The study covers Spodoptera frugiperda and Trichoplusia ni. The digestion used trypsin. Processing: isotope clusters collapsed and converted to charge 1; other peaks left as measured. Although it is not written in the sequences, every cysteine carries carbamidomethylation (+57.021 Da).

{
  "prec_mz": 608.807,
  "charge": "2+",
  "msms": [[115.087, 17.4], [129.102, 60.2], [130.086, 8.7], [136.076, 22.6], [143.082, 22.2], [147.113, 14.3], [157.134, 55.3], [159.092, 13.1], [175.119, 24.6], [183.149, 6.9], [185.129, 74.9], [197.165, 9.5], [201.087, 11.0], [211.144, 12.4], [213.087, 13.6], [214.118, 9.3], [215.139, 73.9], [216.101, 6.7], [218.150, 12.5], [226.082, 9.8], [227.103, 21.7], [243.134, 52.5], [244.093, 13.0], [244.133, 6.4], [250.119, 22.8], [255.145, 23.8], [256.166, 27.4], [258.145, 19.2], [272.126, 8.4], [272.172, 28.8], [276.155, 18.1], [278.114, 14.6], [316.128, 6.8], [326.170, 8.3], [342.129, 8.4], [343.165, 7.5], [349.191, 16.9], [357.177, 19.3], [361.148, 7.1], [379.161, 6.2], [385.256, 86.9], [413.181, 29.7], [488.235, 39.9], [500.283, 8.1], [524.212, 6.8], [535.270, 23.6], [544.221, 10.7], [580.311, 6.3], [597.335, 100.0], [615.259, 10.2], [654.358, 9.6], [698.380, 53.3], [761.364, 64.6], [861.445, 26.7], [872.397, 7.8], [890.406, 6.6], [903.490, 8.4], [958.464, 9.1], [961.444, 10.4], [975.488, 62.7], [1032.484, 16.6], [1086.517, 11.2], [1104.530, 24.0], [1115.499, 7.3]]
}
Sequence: IAAAEPEWMAK
Certainty: very strong, 99%
Modified residues: none
Elemental formula: C55H85N13O16S
Calculated monoisotopic mass: 1215.5958 Da
Matched intensity: 33%
Observed mass: 1215.599 Da
Order not shown by the fragments: I1-A2, P6-E7
Assigned peaks: 129.102 -> y1-H2O+ | 130.086 -> y1-NH3+ | 147.113 -> y1+ | 157.134 -> a2+ | 159.092 -> imm W | 185.129 -> b2+ | 214.118 -> internal AAA | 218.150 -> y2+ | 256.166 -> b3+ | 272.126 -> internal AAE | 349.191 -> y3+ | 413.181 -> internal PEW | 535.270 -> y4+ | 544.221 -> internal PEWM | 615.259 -> internal PEWMA | 761.364 -> y6+ | 872.397 -> y7-H2O+ | 890.406 -> y7+ | 961.444 -> y8+ | 1032.484 -> y9+